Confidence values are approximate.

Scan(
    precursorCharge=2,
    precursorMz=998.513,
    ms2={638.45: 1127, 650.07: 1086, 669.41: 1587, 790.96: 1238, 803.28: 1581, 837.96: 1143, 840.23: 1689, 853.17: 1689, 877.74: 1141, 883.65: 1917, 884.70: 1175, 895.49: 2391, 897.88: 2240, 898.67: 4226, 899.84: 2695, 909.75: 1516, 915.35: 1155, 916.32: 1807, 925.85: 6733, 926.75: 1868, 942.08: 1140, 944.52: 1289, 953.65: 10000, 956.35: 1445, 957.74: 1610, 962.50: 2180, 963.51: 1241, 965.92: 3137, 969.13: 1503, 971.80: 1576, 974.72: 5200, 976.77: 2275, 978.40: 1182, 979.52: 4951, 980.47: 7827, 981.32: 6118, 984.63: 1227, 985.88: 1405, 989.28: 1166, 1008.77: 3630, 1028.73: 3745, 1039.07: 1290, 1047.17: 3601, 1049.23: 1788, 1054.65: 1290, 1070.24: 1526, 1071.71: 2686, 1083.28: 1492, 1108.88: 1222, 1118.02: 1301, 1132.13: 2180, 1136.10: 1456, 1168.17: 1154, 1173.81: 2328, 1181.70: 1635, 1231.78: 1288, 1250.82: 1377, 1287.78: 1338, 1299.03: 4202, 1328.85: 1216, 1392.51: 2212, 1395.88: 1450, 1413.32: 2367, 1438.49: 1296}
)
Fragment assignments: 650.07: y11^2, 925.85: y8, 926.75: y8 iso1, 1054.65: b9-17, 1071.71: b9, 1299.03: y11
Peptide candidates: {"GESFYNPYIPDAIQILR": 0.90}
Mods: none | Monoisotopic mass: 1995.0102 Da | Matched intensity: 12% | Bond coverage: 2 of 16 | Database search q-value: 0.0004 | Stretches of unproven order: G1-N6, P7-I9, P10-R17

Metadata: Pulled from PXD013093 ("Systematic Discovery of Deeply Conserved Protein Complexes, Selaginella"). Taxonomy: Selaginella moellendorffii. Sample details: run type: fraction series; material: green tissue; extract: native protein extract, size exclusion chromatography; fraction: SEC fraction 03. Digestion protease: trypsin. Analysis was carried out on Orbitrap Fusion Lumos. Expect fragment mass errors of up to 0.5 m/z.